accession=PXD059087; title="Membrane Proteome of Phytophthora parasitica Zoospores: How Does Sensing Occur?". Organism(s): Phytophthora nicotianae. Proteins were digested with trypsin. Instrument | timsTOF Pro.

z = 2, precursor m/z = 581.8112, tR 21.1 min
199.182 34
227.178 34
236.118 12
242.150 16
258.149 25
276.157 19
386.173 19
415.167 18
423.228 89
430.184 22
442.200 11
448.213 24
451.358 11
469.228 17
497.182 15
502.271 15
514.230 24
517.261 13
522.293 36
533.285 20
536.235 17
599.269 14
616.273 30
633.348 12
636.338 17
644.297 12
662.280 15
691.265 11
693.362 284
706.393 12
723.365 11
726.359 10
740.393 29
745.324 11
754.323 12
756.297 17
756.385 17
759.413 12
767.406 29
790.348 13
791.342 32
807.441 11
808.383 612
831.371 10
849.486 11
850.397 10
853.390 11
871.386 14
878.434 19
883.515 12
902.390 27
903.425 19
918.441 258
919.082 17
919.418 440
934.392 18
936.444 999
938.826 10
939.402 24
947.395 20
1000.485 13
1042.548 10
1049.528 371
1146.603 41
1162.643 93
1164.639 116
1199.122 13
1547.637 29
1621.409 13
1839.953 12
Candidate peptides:
1) ILQDGNVFEK | very strong
PTMs: none
Chemical formula: C52H83N13O17
Backbone bonds with an ion: 8 of 9
Neutral mass: 1161.608 Da
Ions assigned: 936.444 y8, 808.383 y7, 919.418 y8-NH3, 1049.528 y9, 693.362 y6, 918.441 y8-H2O, 423.228 y3, 522.293 y4, 227.178 b2, 199.182 a2, 740.393 b7, 258.149 y2-H2O, 276.157 y2, 636.338 y5, 242.150 internal LQ, 723.365 b7-NH3